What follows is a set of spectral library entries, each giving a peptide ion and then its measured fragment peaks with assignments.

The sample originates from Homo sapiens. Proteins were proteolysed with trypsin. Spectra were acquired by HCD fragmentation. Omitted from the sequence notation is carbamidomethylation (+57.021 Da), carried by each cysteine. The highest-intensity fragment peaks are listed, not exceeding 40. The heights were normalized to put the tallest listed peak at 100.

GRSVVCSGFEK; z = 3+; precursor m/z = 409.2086
101.072 15
110.072 9
116.017 12
120.082 48 immonium F
129.067 10
129.103 29 y1-H2O
130.087 17 y1-NH3
133.044 50 immonium C(cam)
147.114 26 y1
175.120 22
177.103 8 internal-GF-CO
177.617 11
186.622 35
197.105 9 b2-NH3
197.130 35
205.099 8 internal-GF
213.646 15
214.131 9 b2
225.124 10
236.157 40
240.136 11
258.147 26 y2-H2O
276.157 16 y2
287.625 7
292.131 10 internal-SGF
301.162 26 b3
304.163 11
305.093 12 internal-CSG
353.184 7
372.238 41 a4
400.233 100 b4
423.227 11 y3
464.195 25
471.307 30 a5
480.248 22 y4
499.302 50 b5
567.281 41 y5
575.227 11
601.265 9
727.311 27 y6
Assignment confidence: confident, 99%

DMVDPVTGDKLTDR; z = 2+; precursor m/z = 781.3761
110.071 19
120.081 14
129.102 40
130.086 17
136.075 12
147.112 19
169.132 11
171.076 16
175.118 31 y1
219.079 42 a2
245.076 14
247.073 59 b2
249.122 19
288.202 17
298.101 12
316.112 20
328.111 19
334.139 10
346.142 16 b3
391.197 7 y3
453.236 12 y8 2+
461.169 7 b4
512.188 6
551.297 100 y10 2+
608.811 25 y11 2+
632.371 21 y5
658.334 15
708.312 46
773.902 12
804.414 14 y7
845.373 17
867.493 11
880.420 12
905.466 34 y8
995.498 16
1101.586 62 y10
1113.550 15
1146.575 7
1178.568 16
1216.619 23 y11
Assignment confidence: confident, 99%

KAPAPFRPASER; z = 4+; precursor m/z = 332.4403
112.088 2 immonium R-NH3
120.082 6 immonium F
129.103 9
141.103 2 internal-AP-CO
155.119 3
169.099 6 internal-AP
175.120 12 y1
176.991 2
181.135 14
182.130 8 b2-H2O
183.115 3 b2-NH3
200.141 7 b2
217.136 4 internal-PF-CO
245.131 2 internal-PF
252.173 3
269.199 2 a3
280.169 13 b3-NH3
287.153 6
297.194 14 b3
304.182 3 internal-FR
320.509 18 y8 3+
323.210 4
351.205 6 b4-NH3
358.199 7 y6 2+
368.232 8 b4
384.206 2
391.197 3 y3
401.233 4 internal-PFR
431.734 63 y7 2+
471.253 3 y8-H2O 2+
471.747 7 y8-NH3 2+
480.260 100 y8 2+
515.779 2 y9 2+
516.292 4
559.288 23 y5
698.358 3 y6-NH3
757.406 3
785.400 5
803.416 2
845.437 4 y7-NH3
Assignment confidence: confident, 99%